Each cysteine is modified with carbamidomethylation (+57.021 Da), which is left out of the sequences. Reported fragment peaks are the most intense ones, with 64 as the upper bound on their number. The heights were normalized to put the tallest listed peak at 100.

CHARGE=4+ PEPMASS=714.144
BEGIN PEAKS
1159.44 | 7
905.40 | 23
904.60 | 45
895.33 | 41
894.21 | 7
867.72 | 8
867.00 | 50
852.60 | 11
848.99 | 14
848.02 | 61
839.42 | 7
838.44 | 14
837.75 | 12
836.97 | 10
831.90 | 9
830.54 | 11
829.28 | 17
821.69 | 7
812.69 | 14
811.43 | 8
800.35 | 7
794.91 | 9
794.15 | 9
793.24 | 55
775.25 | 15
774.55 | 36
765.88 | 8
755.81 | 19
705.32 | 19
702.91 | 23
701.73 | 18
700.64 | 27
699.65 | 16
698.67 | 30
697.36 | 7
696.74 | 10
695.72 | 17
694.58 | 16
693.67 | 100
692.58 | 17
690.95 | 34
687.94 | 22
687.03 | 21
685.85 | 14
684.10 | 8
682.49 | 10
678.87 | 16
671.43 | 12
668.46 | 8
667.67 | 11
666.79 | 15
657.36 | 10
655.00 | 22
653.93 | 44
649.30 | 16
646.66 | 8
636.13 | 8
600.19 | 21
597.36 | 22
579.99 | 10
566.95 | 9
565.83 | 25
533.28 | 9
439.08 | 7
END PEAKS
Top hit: AAISNKITSCIFQLLQEAGIKTAFTK
ID confidence: 90%
Modifications: only the fixed ones | Molecular formula: C128H213N33O38S | Explained intensity: 27% | Measured neutral mass: 2852.547 Da | Stretches of unproven order: A1-I3, S4-I7, T8-I11, F12-Q16, E17-K26
Fragment ions: {"653.93": "b12++ or y12++", "698.67": "b7", "699.65": "b7 isotope", "774.55": "y14++ or b14++", "848.02": "y15++", "867.00": "y23+++", "895.33": "b16++", "904.60": "y16++ or y24+++", "1159.44": "b11"}

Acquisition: Protein digestion was performed with trypsin. Fragmented using CID. Low-resolution MS/MS; allow 0.5 m/z on fragment masses.